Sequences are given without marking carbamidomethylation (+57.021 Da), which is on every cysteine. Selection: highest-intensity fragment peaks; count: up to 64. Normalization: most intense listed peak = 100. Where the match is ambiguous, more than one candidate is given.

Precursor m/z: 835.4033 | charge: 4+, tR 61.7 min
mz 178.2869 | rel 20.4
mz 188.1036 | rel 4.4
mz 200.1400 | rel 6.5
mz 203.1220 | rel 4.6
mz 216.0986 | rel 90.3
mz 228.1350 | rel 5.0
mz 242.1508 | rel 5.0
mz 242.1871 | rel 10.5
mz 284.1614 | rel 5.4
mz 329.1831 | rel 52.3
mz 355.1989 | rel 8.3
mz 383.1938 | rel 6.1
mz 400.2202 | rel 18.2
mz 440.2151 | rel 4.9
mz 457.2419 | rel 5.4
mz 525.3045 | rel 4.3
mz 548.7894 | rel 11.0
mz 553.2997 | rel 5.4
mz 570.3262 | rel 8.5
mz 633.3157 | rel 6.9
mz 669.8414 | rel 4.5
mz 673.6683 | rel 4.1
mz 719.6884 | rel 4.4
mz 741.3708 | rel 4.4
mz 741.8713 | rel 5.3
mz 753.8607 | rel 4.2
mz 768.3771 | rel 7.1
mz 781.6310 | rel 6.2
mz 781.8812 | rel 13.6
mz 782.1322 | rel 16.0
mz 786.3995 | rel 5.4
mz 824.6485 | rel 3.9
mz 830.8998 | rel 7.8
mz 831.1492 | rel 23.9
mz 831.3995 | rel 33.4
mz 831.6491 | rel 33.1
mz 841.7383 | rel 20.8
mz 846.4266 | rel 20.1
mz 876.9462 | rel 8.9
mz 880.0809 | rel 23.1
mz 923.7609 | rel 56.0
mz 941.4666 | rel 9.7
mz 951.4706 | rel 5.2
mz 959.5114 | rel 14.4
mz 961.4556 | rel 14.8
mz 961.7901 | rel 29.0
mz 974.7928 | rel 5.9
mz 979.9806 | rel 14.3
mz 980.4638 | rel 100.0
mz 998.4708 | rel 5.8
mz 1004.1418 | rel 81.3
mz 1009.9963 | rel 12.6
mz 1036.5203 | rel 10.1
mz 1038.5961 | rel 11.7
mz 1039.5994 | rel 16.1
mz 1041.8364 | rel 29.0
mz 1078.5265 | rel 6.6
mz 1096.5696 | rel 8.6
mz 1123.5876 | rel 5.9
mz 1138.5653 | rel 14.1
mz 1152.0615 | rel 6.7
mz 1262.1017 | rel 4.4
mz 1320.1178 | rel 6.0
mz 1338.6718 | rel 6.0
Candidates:
- TNLAGLMDGYFHHEASIE(me)GGQHLNVNVMNR (confidence 85%)
Formula: C143H220N44O45S2
Monoisotopic mass: 3337.5721 Da
Error: +3.6 ppm
Cleavages seen: 18 of 29
Protein: Formate acetyltransferase 1 (pflB, P09373)
Precursor neutral mass: 3337.584 Da
Residues whose order the peaks leave open: T1-N2, G9-Y10, A15-I17, G19-Q21, N24-V25, N26-R30
Assignments:
mz 178.2869 | rel 20.4 | ion n/a
mz 188.1036 | rel 4.4 | ion a2
mz 200.1400 | rel 6.5 | ion internal NL-CO
mz 203.1220 | rel 4.6 | ion n/a
mz 216.0986 | rel 90.3 | ion b2
mz 228.1350 | rel 5.0 | ion internal NL
mz 242.1508 | rel 5.0 | ion internal LAG
mz 242.1871 | rel 10.5 | ion n/a
mz 284.1614 | rel 5.4 | ion n/a
mz 329.1831 | rel 52.3 | ion b3
mz 355.1989 | rel 8.3 | ion n/a
mz 383.1938 | rel 6.1 | ion b4-NH3
mz 400.2202 | rel 18.2 | ion b4
mz 440.2151 | rel 4.9 | ion b5-NH3
mz 457.2419 | rel 5.4 | ion b5
mz 525.3045 | rel 4.3 | ion n/a
mz 548.7894 | rel 11.0 | ion y9++
mz 553.2997 | rel 5.4 | ion b6-NH3
mz 570.3262 | rel 8.5 | ion b6
mz 633.3157 | rel 6.9 | ion y5
mz 669.8414 | rel 4.5 | ion y12++
mz 673.6683 | rel 4.1 | ion y18+++
mz 719.6884 | rel 4.4 | ion n/a
mz 741.3708 | rel 4.4 | ion y13++
mz 741.8713 | rel 5.3 | ion y13++ iso1
mz 753.8607 | rel 4.2 | ion n/a
mz 768.3771 | rel 7.1 | ion y20+++
mz 781.6310 | rel 6.2 | ion y28++++
mz 781.8812 | rel 13.6 | ion y28++++ iso1
mz 782.1322 | rel 16.0 | ion y28++++ iso2
mz 786.3995 | rel 5.4 | ion n/a
mz 824.6485 | rel 3.9 | ion n/a
mz 830.8998 | rel 7.8 | ion parent-H2O++++
mz 831.1492 | rel 23.9 | ion parent-NH3++++
mz 831.3995 | rel 33.4 | ion parent-NH3++++ iso1
mz 831.6491 | rel 33.1 | ion parent-NH3++++ iso2
mz 841.7383 | rel 20.8 | ion y22+++
mz 846.4266 | rel 20.1 | ion y7
mz 876.9462 | rel 8.9 | ion y16++
mz 880.0809 | rel 23.1 | ion y23+++
mz 923.7609 | rel 56.0 | ion y24+++
mz 941.4666 | rel 9.7 | ion y17++
mz 951.4706 | rel 5.2 | ion n/a
mz 959.5114 | rel 14.4 | ion y8
mz 961.4556 | rel 14.8 | ion y25+++
mz 961.7901 | rel 29.0 | ion y25+++ iso1
mz 974.7928 | rel 5.9 | ion n/a
mz 979.9806 | rel 14.3 | ion n/a
mz 980.4638 | rel 100.0 | ion y26+++
mz 998.4708 | rel 5.8 | ion n/a
mz 1004.1418 | rel 81.3 | ion y27+++
mz 1009.9963 | rel 12.6 | ion y18++
mz 1036.5203 | rel 10.1 | ion n/a
mz 1038.5961 | rel 11.7 | ion n/a
mz 1039.5994 | rel 16.1 | ion n/a
mz 1041.8364 | rel 29.0 | ion y28+++
mz 1078.5265 | rel 6.6 | ion y19++
mz 1096.5696 | rel 8.6 | ion y9
mz 1123.5876 | rel 5.9 | ion n/a
mz 1138.5653 | rel 14.1 | ion n/a
mz 1152.0615 | rel 6.7 | ion y20++
mz 1262.1017 | rel 4.4 | ion y22++
mz 1320.1178 | rel 6.0 | ion n/a
mz 1338.6718 | rel 6.0 | ion y12

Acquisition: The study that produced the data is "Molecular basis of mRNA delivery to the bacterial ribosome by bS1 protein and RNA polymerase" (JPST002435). Organism(s): Escherichia coli. Recorded for this sample: fraction: peptide SEC fraction 7. Cleaved with trypsin. Peptides were fragmented with HCD and the spectra were recorded on Orbitrap Fusion Lumos.